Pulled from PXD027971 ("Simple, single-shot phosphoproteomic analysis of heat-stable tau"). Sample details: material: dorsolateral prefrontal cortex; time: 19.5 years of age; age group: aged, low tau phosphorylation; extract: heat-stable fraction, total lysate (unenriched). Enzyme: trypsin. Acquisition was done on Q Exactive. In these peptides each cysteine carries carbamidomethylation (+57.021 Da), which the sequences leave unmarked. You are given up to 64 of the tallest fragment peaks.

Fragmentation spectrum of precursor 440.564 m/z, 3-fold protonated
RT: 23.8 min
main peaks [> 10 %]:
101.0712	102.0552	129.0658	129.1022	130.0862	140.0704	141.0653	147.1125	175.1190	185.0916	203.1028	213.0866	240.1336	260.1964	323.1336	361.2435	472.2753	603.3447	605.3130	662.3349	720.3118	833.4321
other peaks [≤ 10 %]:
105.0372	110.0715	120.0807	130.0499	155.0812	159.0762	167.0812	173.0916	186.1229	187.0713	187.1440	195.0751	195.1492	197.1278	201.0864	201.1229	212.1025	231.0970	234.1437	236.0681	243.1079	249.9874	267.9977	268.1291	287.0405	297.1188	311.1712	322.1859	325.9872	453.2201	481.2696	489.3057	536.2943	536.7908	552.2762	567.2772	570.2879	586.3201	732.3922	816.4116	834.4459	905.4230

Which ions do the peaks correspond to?
147.11  y_1
260.20  y_2
361.24  y_3
489.31  y_4
603.34  y_5
732.39  y_6
833.43  y_7
481.27  y_8 2+
231.10  b_2
129.10  y_1-H2O
130.09  y_1-NH3
472.28  y_4-NH3
586.32  y_5-NH3
816.41  y_7-NH3
536.29  y_9-H2O 2+
213.09  b_2-H2O
570.29  b_5-H2O
102.06  a_1
203.10  a_2
101.07  immonium Q
536.79  y_9-H2O 2+ 13C

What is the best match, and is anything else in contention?
ETQKTENQTIK
Confidence: very high, 99%